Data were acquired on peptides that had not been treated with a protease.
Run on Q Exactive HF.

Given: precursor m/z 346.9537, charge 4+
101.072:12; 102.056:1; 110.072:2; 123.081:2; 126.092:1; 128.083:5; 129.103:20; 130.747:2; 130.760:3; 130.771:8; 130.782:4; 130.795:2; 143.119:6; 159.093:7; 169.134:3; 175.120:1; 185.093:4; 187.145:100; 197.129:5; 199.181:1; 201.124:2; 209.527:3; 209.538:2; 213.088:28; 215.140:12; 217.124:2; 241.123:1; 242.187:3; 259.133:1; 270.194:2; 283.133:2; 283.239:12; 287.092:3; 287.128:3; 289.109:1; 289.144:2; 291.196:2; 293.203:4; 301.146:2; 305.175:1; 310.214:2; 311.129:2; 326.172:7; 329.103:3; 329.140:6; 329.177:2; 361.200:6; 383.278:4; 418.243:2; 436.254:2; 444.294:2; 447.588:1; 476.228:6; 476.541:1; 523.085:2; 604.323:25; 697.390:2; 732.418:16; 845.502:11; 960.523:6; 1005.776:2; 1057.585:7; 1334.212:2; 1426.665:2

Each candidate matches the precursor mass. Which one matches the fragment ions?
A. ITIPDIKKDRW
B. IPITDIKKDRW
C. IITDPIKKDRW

Candidate A: ITIPDIKKDRW. A count of matched b and y ions gives 8 for A, 6 for B and 6 for C.

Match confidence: 99%
Identified fragments:
159.093,imm. W
185.093,int. PD-CO
187.145,a2
197.129,b2-H2O
213.088,int. PD
215.140,b2
242.187,int. IK
310.214,b3-H2O
326.172,int. IPD
361.200,y2
476.228,y3
604.323,y4
697.390,int. PDIKKD
732.418,y5
845.502,y6
960.523,y7
1057.585,y8